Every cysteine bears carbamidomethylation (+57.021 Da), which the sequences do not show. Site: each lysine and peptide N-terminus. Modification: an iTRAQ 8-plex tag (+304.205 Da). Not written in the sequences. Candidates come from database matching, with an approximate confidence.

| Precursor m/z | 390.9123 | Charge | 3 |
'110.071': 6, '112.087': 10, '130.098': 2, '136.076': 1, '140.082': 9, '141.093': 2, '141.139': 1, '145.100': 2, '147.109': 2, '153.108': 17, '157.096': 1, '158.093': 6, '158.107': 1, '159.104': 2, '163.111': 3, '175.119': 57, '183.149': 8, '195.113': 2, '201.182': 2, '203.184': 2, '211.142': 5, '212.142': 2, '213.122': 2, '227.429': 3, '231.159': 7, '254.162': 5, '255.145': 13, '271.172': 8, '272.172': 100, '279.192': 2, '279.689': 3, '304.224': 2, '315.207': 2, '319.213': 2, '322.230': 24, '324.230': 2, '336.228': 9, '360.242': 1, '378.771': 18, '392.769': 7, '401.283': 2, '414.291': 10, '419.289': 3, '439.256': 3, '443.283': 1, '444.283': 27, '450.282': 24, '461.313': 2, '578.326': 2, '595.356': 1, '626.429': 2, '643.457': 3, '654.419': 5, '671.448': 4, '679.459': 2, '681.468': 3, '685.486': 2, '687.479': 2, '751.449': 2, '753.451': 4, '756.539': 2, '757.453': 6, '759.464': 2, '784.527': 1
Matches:
1) RPLLDPR | 0.98
PTMs: only the fixed ones
Formula: C45[13C]7H91N16[15N]O13
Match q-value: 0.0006
Order not shown by the fragments: none
Marked peaks:
'110.071': 6 <unassigned>, '112.087': 10 <Imm-R-NH3>, '130.098': 2 <unassigned>, '136.076': 1 <unassigned>, '140.082': 9 <unassigned>, '141.093': 2 <unassigned>, '141.139': 1 <unassigned>, '145.100': 2 <unassigned>, '147.109': 2 <unassigned>, '153.108': 17 <unassigned>, '157.096': 1 <unassigned>, '158.093': 6 <y1-NH3>, '158.107': 1 <unassigned>, '159.104': 2 <unassigned>, '163.111': 3 <unassigned>, '175.119': 57 <y1>, '183.149': 8 <int(PL-CO)>, '195.113': 2 <unassigned>, '201.182': 2 <unassigned>, '203.184': 2 <unassigned>, '211.142': 5 <int(PL)>, '212.142': 2 <unassigned>, '213.122': 2 <unassigned>, '227.429': 3 <unassigned>, '231.159': 7 <b1²⁺>, '254.162': 5 <y2-H2O>, '255.145': 13 <y2-NH3>, '271.172': 8 <b2-NH3²⁺>, '272.172': 100 <y2>, '279.192': 2 <unassigned>, '279.689': 3 <b2²⁺>, '304.224': 2 <unassigned>, '315.207': 2 <unassigned>, '319.213': 2 <unassigned>, '322.230': 24 <unassigned>, '324.230': 2 <int(PLL)>, '336.228': 9 <b3²⁺>, '360.242': 1 <unassigned>, '378.771': 18 <unassigned>, '392.769': 7 <b4²⁺>, '401.283': 2 <unassigned>, '414.291': 10 <unassigned>, '419.289': 3 <unassigned>, '439.256': 3 <int(PLLD)>, '443.283': 1 <unassigned>, '444.283': 27 <unassigned>, '450.282': 24 <b5²⁺>, '461.313': 2 <b1>, '578.326': 2 <unassigned>, '595.356': 1 <y5-H2O>, '626.429': 2 <unassigned>, '643.457': 3 <a3>, '654.419': 5 <b3-NH3>, '671.448': 4 <b3>, '679.459': 2 <unassigned>, '681.468': 3 <unassigned>, '685.486': 2 <unassigned>, '687.479': 2 <unassigned>, '751.449': 2 <unassigned>, '753.451': 4 <unassigned>, '756.539': 2 <a4>, '757.453': 6 <unassigned>, '759.464': 2 <unassigned>, '784.527': 1 <b4>

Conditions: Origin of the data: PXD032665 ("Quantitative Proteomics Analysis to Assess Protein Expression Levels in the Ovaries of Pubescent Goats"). Source species: Capra hircus. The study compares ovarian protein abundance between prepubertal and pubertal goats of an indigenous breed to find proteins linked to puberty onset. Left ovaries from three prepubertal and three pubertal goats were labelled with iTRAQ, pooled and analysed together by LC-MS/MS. Sample details: strain: Anhui white goat; material: ovary; itraq mix: prepubertal and pubertal ovaries. Protease for the digest: trypsin. MS used: Q Exactive HF.